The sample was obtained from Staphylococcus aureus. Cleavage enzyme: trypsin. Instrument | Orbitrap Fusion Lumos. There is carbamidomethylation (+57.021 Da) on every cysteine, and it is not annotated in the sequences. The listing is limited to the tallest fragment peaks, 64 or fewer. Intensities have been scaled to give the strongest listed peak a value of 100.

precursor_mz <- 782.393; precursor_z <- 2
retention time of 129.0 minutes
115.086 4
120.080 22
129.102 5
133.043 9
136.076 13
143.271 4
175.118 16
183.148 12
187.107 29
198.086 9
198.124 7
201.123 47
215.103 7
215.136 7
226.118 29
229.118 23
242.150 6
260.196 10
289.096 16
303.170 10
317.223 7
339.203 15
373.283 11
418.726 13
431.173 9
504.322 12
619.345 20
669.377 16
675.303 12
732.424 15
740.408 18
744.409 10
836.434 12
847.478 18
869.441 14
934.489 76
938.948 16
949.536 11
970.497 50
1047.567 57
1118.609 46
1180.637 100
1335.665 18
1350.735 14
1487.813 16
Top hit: DLGCALSDIDMLLK
Confidence: 99%
Modifications: only the fixed ones
Monoisotopic mass: 1562.7684 Da
Cleavages seen: 9 of 13
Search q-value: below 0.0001
Observed mass: 1562.771 Da
Peak assignments: 934.489 [y8+], 1047.567 [y9+], 201.123 [a2+], 1118.609 [y10+], 229.118 [b2+], 619.345 [y5+], 1335.665 [y12+], 289.096 [int. GCA], 732.424 [y6+], 504.322 [y4+], 373.283 [y3+], 260.196 [y2+], 133.043 [Imm-C(cam)], 431.173 [int. SDID], 129.102 [y1-H2O+]